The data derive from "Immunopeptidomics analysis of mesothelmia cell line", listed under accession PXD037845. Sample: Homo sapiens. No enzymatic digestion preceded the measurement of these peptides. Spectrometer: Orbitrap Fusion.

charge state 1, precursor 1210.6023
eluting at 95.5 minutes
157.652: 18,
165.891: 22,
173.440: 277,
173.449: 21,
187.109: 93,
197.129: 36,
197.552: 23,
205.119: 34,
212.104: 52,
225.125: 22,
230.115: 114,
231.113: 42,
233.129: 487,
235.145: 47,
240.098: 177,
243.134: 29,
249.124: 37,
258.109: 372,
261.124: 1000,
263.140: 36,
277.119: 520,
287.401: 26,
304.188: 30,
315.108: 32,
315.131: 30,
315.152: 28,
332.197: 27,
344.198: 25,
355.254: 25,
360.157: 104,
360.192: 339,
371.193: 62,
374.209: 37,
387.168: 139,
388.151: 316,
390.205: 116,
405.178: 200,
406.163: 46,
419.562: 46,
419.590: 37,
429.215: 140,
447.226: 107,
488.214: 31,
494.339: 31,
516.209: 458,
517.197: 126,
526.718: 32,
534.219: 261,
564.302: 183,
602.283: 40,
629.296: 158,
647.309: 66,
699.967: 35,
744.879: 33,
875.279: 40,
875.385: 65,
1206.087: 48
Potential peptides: {"QEFELPYVSV": 0.99}
Elemental formula: C57H83N11O18
Explained intensity: 35%
Cleavages seen: 6 of 9
Protein match: Sorting nexin-17 (SNX17, Q15036)
Protein's organism: Homo sapiens
Neutral mass: 1209.595 Da
Stretches of unproven order: Q1-E2, P6-Y7, S9-V10
What each peak is:
157.652: 18 "?",
165.891: 22 "?",
173.440: 277 "?",
173.449: 21 "?",
187.109: 93 "y2-H2O+",
197.129: 36 "?",
197.552: 23 "?",
205.119: 34 "y2+",
212.104: 52 "?",
225.125: 22 "?",
230.115: 114 "a2+",
231.113: 42 "?",
233.129: 487 "?",
235.145: 47 "?",
240.098: 177 "?",
243.134: 29 "?",
249.124: 37 "?",
258.109: 372 "b2+",
261.124: 1000 "?",
263.140: 36 "?",
277.119: 520 "?",
287.401: 26 "?",
304.188: 30 "y3+",
315.108: 32 "?",
315.131: 30 "?",
315.152: 28 "?",
332.197: 27 "?",
344.198: 25 "?",
355.254: 25 "?",
360.157: 104 "?",
360.192: 339 "PYV internal",
371.193: 62 "?",
374.209: 37 "LPY internal",
387.168: 139 "?",
388.151: 316 "EFE-H2O internal",
390.205: 116 "FEL internal",
405.178: 200 "b3+",
406.163: 46 "EFE internal",
419.562: 46 "?",
419.590: 37 "?",
429.215: 140 "?",
447.226: 107 "PYVS internal",
488.214: 31 "?",
494.339: 31 "?",
516.209: 458 "?",
517.197: 126 "?",
526.718: 32 "?",
534.219: 261 "b4+",
564.302: 183 "y5+",
602.283: 40 "?",
629.296: 158 "b5-H2O+",
647.309: 66 "b5+",
699.967: 35 "?",
744.879: 33 "?",
875.279: 40 "?",
875.385: 65 "?",
1206.087: 48 "?"